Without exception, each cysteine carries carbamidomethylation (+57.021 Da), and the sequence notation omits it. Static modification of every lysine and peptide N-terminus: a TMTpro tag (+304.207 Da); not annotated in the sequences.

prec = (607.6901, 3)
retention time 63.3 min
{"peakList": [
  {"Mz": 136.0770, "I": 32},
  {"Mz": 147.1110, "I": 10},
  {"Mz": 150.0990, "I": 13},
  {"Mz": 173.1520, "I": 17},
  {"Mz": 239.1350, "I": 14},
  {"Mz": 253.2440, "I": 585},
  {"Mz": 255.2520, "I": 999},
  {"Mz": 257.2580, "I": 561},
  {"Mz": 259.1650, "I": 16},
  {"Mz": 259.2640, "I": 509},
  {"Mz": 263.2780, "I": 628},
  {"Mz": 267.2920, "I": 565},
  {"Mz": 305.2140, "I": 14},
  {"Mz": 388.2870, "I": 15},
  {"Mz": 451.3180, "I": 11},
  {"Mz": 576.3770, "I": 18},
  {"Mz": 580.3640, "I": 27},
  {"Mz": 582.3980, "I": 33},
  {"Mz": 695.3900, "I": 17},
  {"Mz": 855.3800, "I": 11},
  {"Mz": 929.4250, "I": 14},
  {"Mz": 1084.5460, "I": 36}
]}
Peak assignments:
- 136.0770: imm Y
- 305.2140: tag ion
- 451.3180: y1
- 580.3640: y2
- 695.3900: y3
- 1084.5460: y6
Top hit: KPYEDEK, 90%
Chemical formula: C64[13C]21H136N12[15N]6O24; Calculated mass: 1820.0502 Da; Error: -0.9 ppm; Intensity explained: 3%; Bond coverage: 4 of 6; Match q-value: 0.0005; Measured neutral mass: 1820.048 Da; Residues whose order the peaks leave open: P2-E4

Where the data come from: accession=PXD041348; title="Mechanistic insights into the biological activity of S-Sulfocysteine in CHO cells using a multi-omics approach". Taxonomy: Cricetulus griseus. The sample: run type: fraction series; strain: CHO-K1 GS; material: cells; extract: tryptic peptides, high pH reversed-phase fraction; fraction: fraction 3. The sample was digested using trypsin. These spectra were measured on timsTOF Pro.